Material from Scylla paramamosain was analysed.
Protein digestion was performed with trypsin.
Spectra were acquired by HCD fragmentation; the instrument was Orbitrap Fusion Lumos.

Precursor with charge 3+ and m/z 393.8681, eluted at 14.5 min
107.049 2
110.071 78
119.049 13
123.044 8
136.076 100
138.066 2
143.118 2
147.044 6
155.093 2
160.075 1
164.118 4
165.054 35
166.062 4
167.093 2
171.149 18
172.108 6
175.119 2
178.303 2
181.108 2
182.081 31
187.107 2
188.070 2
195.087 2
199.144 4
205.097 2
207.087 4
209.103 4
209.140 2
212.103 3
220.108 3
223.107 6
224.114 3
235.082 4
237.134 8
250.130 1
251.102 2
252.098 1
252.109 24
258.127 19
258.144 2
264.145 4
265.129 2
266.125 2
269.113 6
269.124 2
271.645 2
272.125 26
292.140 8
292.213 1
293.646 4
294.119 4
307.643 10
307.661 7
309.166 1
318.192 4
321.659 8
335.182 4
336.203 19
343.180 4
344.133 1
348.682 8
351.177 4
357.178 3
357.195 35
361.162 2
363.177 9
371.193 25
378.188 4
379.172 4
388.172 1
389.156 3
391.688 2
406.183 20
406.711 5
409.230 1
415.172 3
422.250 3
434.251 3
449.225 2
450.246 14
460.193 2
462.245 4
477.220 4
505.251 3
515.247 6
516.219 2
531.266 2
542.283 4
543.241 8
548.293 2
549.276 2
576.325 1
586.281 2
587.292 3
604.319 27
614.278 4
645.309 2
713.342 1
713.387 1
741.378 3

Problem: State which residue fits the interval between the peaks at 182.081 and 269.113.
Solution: Peak-to-peak difference 87.032; matches serine (S), residue mass 87.032.

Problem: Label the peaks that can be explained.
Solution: 110.071 immonium H; 136.076 immonium Y; 167.093 GH-28 internal; 171.149 a2; 181.108 HA-28 internal; 182.081 y1; 187.107 VS internal; 195.087 GH internal; 199.144 b2; 209.103 HA internal; 209.140 VH-28 internal; 212.103 NP internal; 224.114 HN-28 internal; 237.134 VH internal; 251.102 y2-18; 252.109 HN internal; 258.144 AVS internal; 266.125 GHA internal; 269.113 y2; 269.124 NPG internal; 292.140 PGH internal; 318.192 b3-18; 336.203 b3; 351.177 VHN internal; 363.177 PGHA internal; 371.193 b7^2; 406.183 HNPG internal; 406.711 b8^2; 422.250 a4; 450.246 b4; 462.245 PGHAV internal; 549.276 PGHAVS internal; 576.325 a6; 587.292 b6-17; 604.319 b6; 713.387 a7; 741.378 b7

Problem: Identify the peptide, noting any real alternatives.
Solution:
1. VVHNPGHAVSY | 0.99